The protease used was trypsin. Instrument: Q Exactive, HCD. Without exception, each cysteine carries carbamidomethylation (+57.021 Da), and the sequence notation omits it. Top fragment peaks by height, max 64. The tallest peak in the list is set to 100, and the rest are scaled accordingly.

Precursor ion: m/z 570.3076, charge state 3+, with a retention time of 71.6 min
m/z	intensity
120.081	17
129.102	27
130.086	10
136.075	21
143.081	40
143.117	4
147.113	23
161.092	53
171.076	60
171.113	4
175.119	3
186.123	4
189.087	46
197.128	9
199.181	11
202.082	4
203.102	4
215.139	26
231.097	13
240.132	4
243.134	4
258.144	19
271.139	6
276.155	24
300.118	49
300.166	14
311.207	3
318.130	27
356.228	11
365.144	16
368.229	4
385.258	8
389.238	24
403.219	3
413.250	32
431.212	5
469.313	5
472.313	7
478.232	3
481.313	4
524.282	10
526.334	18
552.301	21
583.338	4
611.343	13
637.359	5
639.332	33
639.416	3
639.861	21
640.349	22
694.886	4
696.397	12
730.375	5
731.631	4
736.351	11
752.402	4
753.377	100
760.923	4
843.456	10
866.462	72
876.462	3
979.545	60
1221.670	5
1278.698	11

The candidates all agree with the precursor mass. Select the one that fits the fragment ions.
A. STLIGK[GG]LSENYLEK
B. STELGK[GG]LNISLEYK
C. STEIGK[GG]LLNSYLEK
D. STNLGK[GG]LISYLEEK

STEIGK[GG]LLNSYLEK, option C.

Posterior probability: 0.99
Ion assignments:
- 129.102: y1-H2O
- 130.086: y1-NH3
- 136.075: imm(Y)
- 143.117: int(IG-CO)
- 147.113: y1
- 161.092: a2
- 171.076: b2-H2O
- 171.113: int(IG)
- 189.087: b2
- 202.082: int(NS)
- 203.102: int(TE-CO)
- 215.139: int(EI-CO)
- 231.097: int(TE)
- 243.134: int(EI)
- 258.144: y2-H2O
- 276.155: y2
- 300.118: b3-H2O
- 300.166: int(GK[GG])
- 318.130: b3
- 356.228: int(K[GG]L)
- 365.144: int(NSY)
- 389.238: y3
- 403.219: a4
- 413.250: int(IGK[GG])
- 431.212: b4
- 469.313: int(K[GG]LL)
- 478.232: int(LNSY)
- 526.334: int(IGK[GG]L)
- 552.301: y4
- 611.343: y9++
- 639.332: y5
- 639.861: y10++
- 696.397: y11++
- 730.375: b6
- 736.351: y6-NH3
- 752.402: y12-NH3++
- 753.377: y6
- 760.923: y12++
- 843.456: b7
- 866.462: y7
- 979.545: y8
- 1221.670: y9
- 1278.698: y10